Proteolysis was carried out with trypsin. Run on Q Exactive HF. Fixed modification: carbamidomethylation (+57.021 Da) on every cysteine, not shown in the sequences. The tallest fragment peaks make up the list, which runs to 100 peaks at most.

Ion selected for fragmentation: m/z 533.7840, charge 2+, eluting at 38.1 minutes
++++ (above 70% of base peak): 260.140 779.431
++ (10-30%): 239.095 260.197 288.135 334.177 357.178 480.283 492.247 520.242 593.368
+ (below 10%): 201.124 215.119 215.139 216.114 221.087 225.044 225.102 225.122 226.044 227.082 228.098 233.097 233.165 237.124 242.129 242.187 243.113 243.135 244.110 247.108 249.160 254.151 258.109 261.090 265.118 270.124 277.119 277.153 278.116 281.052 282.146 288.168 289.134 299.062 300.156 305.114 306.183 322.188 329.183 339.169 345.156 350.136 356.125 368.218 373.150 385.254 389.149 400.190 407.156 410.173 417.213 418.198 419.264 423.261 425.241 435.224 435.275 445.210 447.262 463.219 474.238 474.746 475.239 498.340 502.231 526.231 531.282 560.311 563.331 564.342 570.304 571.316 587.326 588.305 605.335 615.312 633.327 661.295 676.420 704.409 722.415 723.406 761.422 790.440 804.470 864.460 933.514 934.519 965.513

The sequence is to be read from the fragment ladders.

The precursor at m/z 533.7840, charge 2+, has a neutral mass of 1065.553 Da.

Start at 19.018 (water plus a proton) and follow the y series from the C-terminus:
y2 260.197: +241.179 = a gap that could be K + L/I
y3 423.261: +163.064 = Y
y4 480.283: +57.022 = G
y5 593.368: +113.085 = L/I
y6 722.415: +129.047 = E
y7 779.431: +57.016 = G
y8 965.513: +186.082 = W
Step from the final y ion to the whole peptide (MH+): 101.05 = T

b fragments, read from the N-terminus, starting with one proton (1.007):
b2 288.135: +287.128 = a gap that could be M + R, or T + W
b3 345.156: +57.021 = G

Together the steps give TWGELGY[241.179], with each open stretch written as its mass. Each L may be isoleucine.

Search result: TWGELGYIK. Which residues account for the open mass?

- IK: calculated 241.179, observed 241.179
The whole peptide comes to 1065.549 Da, against 1065.553 measured.

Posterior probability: 99%
Annotated peaks: internal EL-CO = 215.139; internal WG-CO = 216.114; internal EL-H2O = 225.122; y2-H2O = 242.187; internal EL = 243.135; internal WG = 244.110; internal YI-CO = 249.160; a2 = 260.140; y2 = 260.197; b2-H2O = 270.124; internal YI = 277.153; internal GEL-H2O = 282.146; b2 = 288.135; internal GEL = 300.156; internal LGY = 334.177; b3 = 345.156; internal GELG = 357.178; internal WGE = 373.150; y3 = 423.261; internal LGYI = 447.262; internal ELGY = 463.219; y8-NH3++ = 474.746; y4 = 480.283; y5 = 593.368; y6 = 722.415; y7-H2O = 761.422; y7 = 779.431; y8 = 965.513